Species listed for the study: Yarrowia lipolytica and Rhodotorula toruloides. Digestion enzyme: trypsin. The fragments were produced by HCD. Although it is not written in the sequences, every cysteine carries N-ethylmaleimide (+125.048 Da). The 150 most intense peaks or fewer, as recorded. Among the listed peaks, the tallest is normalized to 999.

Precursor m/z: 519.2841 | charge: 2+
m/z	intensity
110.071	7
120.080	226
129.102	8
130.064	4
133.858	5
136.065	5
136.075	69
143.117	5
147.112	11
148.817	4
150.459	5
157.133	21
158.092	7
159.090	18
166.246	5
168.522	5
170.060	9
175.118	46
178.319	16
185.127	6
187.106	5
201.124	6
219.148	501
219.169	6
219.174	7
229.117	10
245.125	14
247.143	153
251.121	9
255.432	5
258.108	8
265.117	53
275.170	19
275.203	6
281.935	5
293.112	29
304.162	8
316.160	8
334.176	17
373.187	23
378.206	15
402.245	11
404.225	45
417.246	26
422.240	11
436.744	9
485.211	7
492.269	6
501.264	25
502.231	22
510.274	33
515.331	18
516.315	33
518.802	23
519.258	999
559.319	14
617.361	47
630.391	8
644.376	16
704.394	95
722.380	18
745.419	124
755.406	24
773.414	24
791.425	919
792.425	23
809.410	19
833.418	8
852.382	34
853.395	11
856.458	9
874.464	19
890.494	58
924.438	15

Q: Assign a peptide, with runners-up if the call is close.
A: FVSSTVLER [confident, 99%]

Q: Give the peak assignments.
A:
791.425,y7+
219.148,a2+
120.080,Imm-F
247.143,b2+
704.394,y6+
890.494,y8+
617.361,y5+
175.118,y1+
516.315,y4+
510.274,prec-H2O++
417.246,y3+
773.414,y7-H2O+
792.425,y7+ iso1
334.176,b3+
436.744,y8-H2O++
304.162,y2+
158.092,y1-NH3+
201.124,internal TV
187.106,internal VS

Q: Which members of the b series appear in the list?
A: b2 and b3.

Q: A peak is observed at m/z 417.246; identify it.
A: Ion y3+ is the peak at m/z 417.246: the last 3 residues (LER), charge 1+.

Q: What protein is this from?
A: proline--tRNA ligase (Rt10032_c03g1373, A0A511KBP8, Rhodotorula toruloides), residues 275 to 283 (other genes whose proteins hold it: 2).